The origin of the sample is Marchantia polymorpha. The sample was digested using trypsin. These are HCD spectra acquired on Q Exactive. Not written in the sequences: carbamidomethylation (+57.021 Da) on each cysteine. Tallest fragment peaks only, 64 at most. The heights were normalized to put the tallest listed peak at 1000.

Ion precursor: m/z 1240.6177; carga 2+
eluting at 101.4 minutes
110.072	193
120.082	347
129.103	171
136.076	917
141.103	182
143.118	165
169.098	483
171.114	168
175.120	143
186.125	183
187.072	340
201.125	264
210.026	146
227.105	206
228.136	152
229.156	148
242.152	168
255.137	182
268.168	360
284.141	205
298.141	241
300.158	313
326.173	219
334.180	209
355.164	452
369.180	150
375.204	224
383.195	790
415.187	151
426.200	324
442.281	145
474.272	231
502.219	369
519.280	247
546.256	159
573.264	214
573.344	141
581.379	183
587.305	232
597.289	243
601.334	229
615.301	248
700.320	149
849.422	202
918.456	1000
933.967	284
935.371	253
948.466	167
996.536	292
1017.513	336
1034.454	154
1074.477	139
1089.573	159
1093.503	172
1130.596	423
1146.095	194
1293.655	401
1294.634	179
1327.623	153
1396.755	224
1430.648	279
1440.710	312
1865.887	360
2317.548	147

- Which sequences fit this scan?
  GELDSLPEQAFYLVGNIDEATAK
Posterior probability: 0.99
Also possible: -

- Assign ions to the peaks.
  120.08 (imm. F), 129.10 (y1-H2O), 136.08 (imm. Y), 187.07 (b2), 201.13 (y2-NH3), 300.16 (b3), 355.16 (int PEQ), 415.19 (b4), 426.20 (int PEQA), 502.22 (b5), 519.28 (y5), 587.31 (a6), 597.29 (b6-H2O), 615.30 (b6), 918.46 (y9), 1017.51 (y10), 1130.60 (y11), 1293.66 (y12), 1440.71 (y13)

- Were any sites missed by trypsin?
  No missed cleavages.

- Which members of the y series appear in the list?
  y5, y9, y10, y11, y12 and y13.

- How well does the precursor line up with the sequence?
  Theoretical m/z = 1240.6132, thus error = +3.6 ppm.